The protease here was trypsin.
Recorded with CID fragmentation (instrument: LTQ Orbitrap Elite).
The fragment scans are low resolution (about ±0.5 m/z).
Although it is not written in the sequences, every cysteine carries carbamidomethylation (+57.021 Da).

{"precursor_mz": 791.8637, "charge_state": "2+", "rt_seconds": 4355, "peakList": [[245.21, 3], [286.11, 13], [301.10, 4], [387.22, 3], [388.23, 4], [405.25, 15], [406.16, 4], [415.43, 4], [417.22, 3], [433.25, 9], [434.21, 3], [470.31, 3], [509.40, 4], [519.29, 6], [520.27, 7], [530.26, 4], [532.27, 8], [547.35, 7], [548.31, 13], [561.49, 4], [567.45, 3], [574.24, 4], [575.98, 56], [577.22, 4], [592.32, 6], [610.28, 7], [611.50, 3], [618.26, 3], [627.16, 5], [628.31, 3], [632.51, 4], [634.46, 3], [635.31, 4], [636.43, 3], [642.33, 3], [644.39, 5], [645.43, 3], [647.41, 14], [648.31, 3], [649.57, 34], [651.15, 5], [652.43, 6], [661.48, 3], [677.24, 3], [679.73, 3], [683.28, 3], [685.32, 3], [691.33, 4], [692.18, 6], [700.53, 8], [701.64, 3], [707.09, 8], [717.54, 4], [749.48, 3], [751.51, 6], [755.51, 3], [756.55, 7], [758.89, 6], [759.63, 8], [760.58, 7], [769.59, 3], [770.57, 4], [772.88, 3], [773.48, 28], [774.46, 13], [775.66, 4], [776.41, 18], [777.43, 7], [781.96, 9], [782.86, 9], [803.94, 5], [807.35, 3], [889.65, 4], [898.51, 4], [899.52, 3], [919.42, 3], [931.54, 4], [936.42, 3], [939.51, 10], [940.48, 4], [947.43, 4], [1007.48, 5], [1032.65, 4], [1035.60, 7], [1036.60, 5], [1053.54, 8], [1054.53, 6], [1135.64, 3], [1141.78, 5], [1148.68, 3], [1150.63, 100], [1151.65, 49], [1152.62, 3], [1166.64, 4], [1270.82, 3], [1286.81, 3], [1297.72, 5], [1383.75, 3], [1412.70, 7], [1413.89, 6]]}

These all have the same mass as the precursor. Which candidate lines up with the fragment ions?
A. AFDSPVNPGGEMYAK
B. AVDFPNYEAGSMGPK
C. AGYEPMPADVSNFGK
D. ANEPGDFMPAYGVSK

Candidate B.

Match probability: 99%
What each peak is: 286.11 is b3, 405.25 is a4, 433.25 is b4, 434.21 is b4 M+1, 519.29 is y5, 530.26 is b5, 575.98 is y11 2+, 644.39 is b6, 647.41 is y7, 648.31 is y7 M+1, 649.57 is y12 2+, 776.41 is y8, 777.43 is y8 M+1, 782.86 is prec-H2O 2+, 807.35 is b7, 919.42 is b8-NH3, 936.42 is b8, 939.51 is y9, 940.48 is y9 M+1, 1007.48 is b9, 1035.60 is y10-H2O, 1053.54 is y10, 1054.53 is y10 M+1, 1150.63 is y11, 1297.72 is y12, 1412.70 is y13, 1413.89 is y13 M+1